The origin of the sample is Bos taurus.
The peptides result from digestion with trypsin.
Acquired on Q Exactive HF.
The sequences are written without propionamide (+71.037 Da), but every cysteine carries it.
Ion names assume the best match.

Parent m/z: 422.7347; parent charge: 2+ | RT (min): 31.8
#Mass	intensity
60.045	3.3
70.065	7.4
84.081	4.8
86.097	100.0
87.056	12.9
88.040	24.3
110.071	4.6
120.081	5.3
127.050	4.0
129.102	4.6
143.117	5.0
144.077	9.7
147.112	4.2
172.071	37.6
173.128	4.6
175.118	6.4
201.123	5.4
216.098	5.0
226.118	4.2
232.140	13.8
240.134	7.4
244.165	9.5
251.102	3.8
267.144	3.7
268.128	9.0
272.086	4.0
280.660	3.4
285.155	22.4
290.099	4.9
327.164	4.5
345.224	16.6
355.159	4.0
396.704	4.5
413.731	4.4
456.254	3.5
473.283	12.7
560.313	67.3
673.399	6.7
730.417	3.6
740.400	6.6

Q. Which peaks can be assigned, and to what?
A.
  60.045 imm. S
  86.097 imm. L/I
  87.056 a1
  144.077 a2
  172.071 b2
  173.128 internal LS-CO
  175.118 y1
  201.123 internal LS
  216.098 internal SQ
  232.140 y2
  267.144 b3-H2O
  268.128 b3-NH3
  280.660 y5++
  285.155 b3
  345.224 y3
  355.159 b4-NH3
  413.731 precursor-H2O++
  456.254 y4-NH3
  473.283 y4
  560.313 y5
  673.399 y6
  730.417 y7

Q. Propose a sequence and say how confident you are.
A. NGLSQLGR
Confidence in the match: confident, 99%

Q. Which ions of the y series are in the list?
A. y1, y2, y3, y4, y5, y6 and y7.

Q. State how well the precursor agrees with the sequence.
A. Compared with the calculated m/z (422.7354), the error amounts to -1.7 ppm.

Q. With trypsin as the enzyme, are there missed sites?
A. Missed sites: 0.